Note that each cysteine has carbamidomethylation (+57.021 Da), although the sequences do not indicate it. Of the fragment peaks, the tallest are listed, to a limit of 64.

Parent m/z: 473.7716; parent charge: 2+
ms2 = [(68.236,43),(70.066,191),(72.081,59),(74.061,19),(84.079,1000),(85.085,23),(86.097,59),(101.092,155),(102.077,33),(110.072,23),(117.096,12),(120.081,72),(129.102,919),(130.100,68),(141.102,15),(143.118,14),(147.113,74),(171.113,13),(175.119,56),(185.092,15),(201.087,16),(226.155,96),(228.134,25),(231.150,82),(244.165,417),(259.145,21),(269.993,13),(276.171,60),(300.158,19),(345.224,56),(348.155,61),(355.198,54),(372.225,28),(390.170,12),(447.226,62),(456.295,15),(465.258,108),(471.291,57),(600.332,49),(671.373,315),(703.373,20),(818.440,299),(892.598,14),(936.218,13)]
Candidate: KFAEVQPK (0.99)
Modified residues: none
Precursor error: +0.3 ppm
Matched intensity: 62%
Backbone bonds with an ion: 7 of 7
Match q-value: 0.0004
Measured neutral mass: 945.529 Da
Order taken from the database: none
Labelled peaks:
ion	m/z
y1	147.11
y2	244.17
y3	372.23
y4	471.29
y5	600.33
y6	671.37
y7	818.44
b2	276.17
b6	703.37
y1-H2O	129.10
y2-H2O	226.16
y3-NH3	355.20
b2-NH3	259.15
precursor-NH3 2+	465.26
internal-FAE	348.16
internal-FAEV	447.23
Imm-P	70.07
Imm-V	72.08
Imm-F	120.08

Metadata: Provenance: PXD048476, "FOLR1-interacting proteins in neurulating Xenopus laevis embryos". The sample was sourced from Xenopus laevis. Stage 16 embryo lysates; FOLR1 immunoprecipitation with cross-linked protein G beads; short SDS-PAGE run; in-gel trypsin digestion; nanoLC C18 separation on Q Exactive Plus; top 15 HCD data-dependent acquisition; X! Tandem search. The proteins underwent trypsin digestion.